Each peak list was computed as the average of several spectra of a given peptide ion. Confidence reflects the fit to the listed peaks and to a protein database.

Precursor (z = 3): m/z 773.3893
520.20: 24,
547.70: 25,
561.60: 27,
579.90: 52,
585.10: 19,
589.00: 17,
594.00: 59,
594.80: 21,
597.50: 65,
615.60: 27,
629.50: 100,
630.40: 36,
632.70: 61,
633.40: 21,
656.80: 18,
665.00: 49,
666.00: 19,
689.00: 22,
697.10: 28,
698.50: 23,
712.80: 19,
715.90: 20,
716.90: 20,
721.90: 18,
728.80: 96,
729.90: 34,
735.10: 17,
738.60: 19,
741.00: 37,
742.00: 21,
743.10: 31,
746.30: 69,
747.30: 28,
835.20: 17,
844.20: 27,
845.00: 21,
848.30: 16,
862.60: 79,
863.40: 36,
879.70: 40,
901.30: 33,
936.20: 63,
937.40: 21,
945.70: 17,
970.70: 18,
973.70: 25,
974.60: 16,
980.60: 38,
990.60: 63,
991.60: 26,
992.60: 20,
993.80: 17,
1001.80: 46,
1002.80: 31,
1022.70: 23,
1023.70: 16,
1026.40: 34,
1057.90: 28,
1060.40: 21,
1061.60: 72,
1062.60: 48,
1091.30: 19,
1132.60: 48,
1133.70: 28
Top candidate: HHRM[Oxidation]LFSNFAAQTEALMLGK
Probability: 99%
Molecular formula: C102H160N30O28S2
Calculated mass: 2317.1460 Da
Intensity explained: 47%
Species: Schizosaccharomyces pombe
Stretches of unproven order: R3-F6, S7-F9, T13-E14, L18-K20
Ion assignments: 520.20 b13^3 or b8^2, 561.60 y5, 594.00 b9^2, 629.50 b10^2, 665.00 b11^2, 728.80 b12^2, 741.00 y14^2, 844.20 b14^2, 862.60 y8, 863.40 y8 isotope, 879.70 b15^2, 936.20 b16^2, 990.60 y9, 991.60 y9 isotope, 1001.80 b17^2, 1022.70 y18^2, 1061.60 y10, 1062.60 y10 isotope, 1091.30 y19^2, 1132.60 y11, 1133.70 y11 isotope

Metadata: Sample organism: Schizosaccharomyces pombe. Spectra were acquired by CID fragmentation. MS2 resolution: low (0.5 m/z tolerance).